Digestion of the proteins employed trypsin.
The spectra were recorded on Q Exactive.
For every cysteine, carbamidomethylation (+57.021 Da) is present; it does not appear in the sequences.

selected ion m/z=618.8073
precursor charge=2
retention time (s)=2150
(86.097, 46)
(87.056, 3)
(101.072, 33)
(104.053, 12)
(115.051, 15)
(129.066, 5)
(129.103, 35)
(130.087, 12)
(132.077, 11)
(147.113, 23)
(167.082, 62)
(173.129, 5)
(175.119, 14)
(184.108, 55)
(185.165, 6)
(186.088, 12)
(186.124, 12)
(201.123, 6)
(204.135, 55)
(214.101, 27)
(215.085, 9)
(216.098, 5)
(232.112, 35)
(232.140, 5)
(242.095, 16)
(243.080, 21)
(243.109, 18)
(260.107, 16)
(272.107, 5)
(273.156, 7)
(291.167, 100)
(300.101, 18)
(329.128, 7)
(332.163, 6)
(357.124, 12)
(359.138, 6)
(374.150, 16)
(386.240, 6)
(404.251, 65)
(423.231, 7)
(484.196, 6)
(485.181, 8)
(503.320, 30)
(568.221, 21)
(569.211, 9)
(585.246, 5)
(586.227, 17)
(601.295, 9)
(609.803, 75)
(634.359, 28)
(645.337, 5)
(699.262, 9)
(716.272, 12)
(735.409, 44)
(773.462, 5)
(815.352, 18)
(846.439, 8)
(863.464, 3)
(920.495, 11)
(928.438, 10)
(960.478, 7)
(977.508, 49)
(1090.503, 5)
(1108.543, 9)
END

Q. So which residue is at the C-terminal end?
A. Residue: lysine (K).

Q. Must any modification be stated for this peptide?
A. No.

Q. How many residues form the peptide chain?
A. Peptide length = 12 residues.

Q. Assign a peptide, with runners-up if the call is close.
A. QMGGQTMVLSGK (confident, 99%)

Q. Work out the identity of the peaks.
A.
m/z 86.097: immonium L/I
m/z 87.056: internal GG-CO
m/z 101.072: a1
m/z 104.053: immonium M
m/z 115.051: internal GG
m/z 129.103: y1-H2O
m/z 130.087: y1-NH3
m/z 147.113: y1
m/z 173.129: internal LS-CO
m/z 186.088: internal GQ
m/z 186.124: y2-H2O
m/z 201.123: internal LS
m/z 204.135: y2
m/z 232.112: a2
m/z 242.095: b2-H2O
m/z 243.080: b2-NH3
m/z 243.109: internal GGQ
m/z 260.107: b2
m/z 273.156: y3-H2O
m/z 291.167: y3
m/z 300.101: b3-NH3
m/z 332.163: internal TMV
m/z 357.124: b4-NH3
m/z 374.150: b4
m/z 386.240: y4-H2O
m/z 404.251: y4
m/z 423.231: y8-H2O^2
m/z 484.196: b5-H2O
m/z 485.181: b5-NH3
m/z 503.320: y5
m/z 585.246: b6-H2O
m/z 586.227: b6-NH3
m/z 609.803: p-H2O^2
m/z 634.359: y6
m/z 735.409: y7
m/z 815.352: b8-H2O
m/z 846.439: y8-NH3
m/z 863.464: y8
m/z 920.495: y9
m/z 928.438: b9-H2O
m/z 960.478: y10-NH3
m/z 977.508: y10
m/z 1090.503: b11
m/z 1108.543: y11

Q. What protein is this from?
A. Ornithine carbamoyltransferase (argF, A1B3N7), residues 69 to 80.